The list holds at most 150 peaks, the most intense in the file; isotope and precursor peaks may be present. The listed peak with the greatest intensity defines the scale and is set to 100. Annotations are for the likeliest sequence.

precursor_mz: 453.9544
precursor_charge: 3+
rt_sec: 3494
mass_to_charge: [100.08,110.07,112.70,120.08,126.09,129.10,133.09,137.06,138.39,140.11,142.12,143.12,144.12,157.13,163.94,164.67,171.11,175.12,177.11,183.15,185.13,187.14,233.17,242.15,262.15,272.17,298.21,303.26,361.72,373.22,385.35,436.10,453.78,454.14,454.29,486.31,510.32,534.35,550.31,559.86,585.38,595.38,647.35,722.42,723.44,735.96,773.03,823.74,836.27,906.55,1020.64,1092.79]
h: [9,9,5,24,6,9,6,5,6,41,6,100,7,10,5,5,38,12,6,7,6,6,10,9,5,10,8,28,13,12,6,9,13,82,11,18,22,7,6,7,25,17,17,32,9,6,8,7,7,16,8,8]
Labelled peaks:
* 110.07 = immonium H
* 143.12 = a2+
* 144.12 = a2+ 13C
* 157.13 = int LA-CO
* 171.11 = b2+
* 175.12 = y1+
* 185.13 = int LA
* 242.15 = b3+
* 272.17 = y2+
* 298.21 = int LK[Propionyl]
* 361.72 = y6++
* 373.22 = y3+
* 486.31 = y4+
* 510.32 = y8++
* 534.35 = int VLK[Propionyl]H
* 559.86 = y9++
* 585.38 = y5+
* 595.38 = y10++
* 722.42 = y6+
* 906.55 = y7+
Peptide candidates:
* GLAVLK[Propionyl]HVLTPR [fairly high]
Calculated mass: 1358.8398 Da; Mass error: +1.1 ppm; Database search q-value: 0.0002; From protein: 1-acyl-sn-glycerol-3-phosphate acyltransferase epsilon (AGPAT5, Q9NUQ2); Species: Homo sapiens; Precursor neutral mass: 1358.841 Da

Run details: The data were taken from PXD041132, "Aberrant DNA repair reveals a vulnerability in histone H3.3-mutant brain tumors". The sample was sourced from Homo sapiens. The sample: strain: U2OS; material: cells (histone gel bands from total extract). Proteolytic enzyme: trypsin. Instrument: Q Exactive HF (fragmentation by HCD).